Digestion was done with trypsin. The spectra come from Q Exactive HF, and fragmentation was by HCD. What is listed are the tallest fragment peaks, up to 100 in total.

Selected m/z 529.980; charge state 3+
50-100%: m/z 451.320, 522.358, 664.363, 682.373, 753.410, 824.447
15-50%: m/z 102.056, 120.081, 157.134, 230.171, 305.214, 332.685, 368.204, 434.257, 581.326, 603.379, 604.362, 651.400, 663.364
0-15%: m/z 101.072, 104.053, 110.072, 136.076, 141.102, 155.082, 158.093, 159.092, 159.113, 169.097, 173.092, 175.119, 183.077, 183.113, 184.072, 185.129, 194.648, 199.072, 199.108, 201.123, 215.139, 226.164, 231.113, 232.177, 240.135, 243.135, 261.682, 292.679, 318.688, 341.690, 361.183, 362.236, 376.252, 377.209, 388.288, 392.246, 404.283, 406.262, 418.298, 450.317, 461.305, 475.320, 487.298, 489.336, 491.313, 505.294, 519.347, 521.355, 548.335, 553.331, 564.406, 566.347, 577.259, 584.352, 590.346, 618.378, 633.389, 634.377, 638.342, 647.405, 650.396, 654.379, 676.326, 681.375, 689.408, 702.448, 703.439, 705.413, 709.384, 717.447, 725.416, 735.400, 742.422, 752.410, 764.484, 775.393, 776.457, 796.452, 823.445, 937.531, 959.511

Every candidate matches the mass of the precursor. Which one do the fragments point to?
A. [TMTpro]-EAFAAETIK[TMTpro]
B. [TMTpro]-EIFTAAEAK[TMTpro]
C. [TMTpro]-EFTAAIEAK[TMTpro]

Option: C; peptide: [TMTpro]-EFTAAIEAK[TMTpro].

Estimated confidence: 0.99
Fragment assignments: 451.320 = y1, 226.164 = y1^2+, 522.358 = y2, 261.682 = y2^2+, 651.400 = y3, 764.484 = y4, 434.257 = b1, 581.326 = b2, 682.373 = b3, 753.410 = b4, 824.447 = b5, 937.531 = b6, 633.389 = y3-H2O, 634.377 = y3-NH3, 664.363 = b3-H2O, 735.400 = b4-H2O, 406.262 = a1, 553.331 = a2, 654.379 = a3, 725.416 = a4, 796.452 = a5, 155.082 = internal TA-H2O, 157.134 = internal AI-CO, 173.092 = internal TA, 185.129 = internal AI, 215.139 = internal IE-CO, 243.135 = internal IE, 102.056 = immonium E, 120.081 = immonium F, 305.214 = tag ion
Apparently also in the isolation window: [TMTpro]-GIQVIVVTDGER, charge 3, m/z 530.64; its peaks: 175.119 = y1, 361.183 = y3, 475.320 = b2, 577.259 = y5, 603.379 = b3, 676.326 = y6, 702.448 = b4, 775.393 = y7